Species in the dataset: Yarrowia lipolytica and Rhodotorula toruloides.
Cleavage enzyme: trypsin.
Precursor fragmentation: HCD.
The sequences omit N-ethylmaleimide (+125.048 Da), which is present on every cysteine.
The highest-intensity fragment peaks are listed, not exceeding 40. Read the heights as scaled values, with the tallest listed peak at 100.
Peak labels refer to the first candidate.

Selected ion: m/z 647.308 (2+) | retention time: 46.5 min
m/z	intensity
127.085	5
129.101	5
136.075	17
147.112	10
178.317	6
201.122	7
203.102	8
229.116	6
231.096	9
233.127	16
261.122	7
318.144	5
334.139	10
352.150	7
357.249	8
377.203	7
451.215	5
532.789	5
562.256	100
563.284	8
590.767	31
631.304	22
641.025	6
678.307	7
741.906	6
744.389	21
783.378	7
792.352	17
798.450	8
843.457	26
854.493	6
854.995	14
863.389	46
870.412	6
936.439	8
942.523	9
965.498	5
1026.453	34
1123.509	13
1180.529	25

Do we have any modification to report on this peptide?
No, nothing to report.

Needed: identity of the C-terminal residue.
K (lysine).

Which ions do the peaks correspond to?
129.101 y1-H2O+, 136.075 imm Y, 147.112 y1+, 203.102 int(TE-CO), 231.096 int(TE), 233.127 int(PY-CO), 261.122 int(PY), 318.144 int(GPY), 377.203 y3+, 562.256 y9++, 563.284 y4+, 590.767 y10++, 678.307 y5+, 792.352 y6+, 863.389 y7+, 1026.453 y8+, 1123.509 y9+, 1180.529 y10+

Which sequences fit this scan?
#1 IGPYANDWTEK	0.99
Likely co-fragmented peptide: TSYVVLGSDAGPK (2+), giving 352.150 b3+, 451.215 b4+, 631.304 y7+, 744.389 y8+, 843.457 y9+, 942.523 y10+